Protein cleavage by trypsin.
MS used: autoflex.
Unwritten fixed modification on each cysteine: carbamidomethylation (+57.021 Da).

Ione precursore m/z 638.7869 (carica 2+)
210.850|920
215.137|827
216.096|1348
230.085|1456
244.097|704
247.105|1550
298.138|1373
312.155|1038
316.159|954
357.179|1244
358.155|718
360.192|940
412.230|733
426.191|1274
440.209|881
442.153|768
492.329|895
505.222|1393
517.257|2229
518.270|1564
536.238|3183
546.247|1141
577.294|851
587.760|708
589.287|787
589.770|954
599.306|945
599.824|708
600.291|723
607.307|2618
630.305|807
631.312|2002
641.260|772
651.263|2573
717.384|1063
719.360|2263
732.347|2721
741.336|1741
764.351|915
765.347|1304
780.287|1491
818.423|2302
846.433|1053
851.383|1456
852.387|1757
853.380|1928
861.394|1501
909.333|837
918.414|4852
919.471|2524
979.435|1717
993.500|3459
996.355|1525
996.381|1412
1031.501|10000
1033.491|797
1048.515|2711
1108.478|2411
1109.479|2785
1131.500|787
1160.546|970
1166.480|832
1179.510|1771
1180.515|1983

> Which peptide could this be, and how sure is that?
  PAEQSLDMEEK (prob. 0.99)

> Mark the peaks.
y4 at 536.238; y5 +D at 651.263; y6 +L at 764.351; y7 +S at 851.383; y8 +Q at 979.435; y9 +E at 1108.478; y10 +A at 1179.510; b3 +PAE at 298.138; b4 +Q at 426.191; b7 +SLD at 741.336; y9+i at 1109.479; y10+i at 1180.515

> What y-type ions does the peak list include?
y4, y5, y6, y7, y8, y9 and y10.

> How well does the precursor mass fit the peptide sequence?
Calc. m/z 638.7899, error -4.7 ppm.

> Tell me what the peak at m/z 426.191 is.
Peak m/z 426.191 -> b4: the first 4 residues (PAEQ), charge 1+.

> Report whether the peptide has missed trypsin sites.
Count: 0.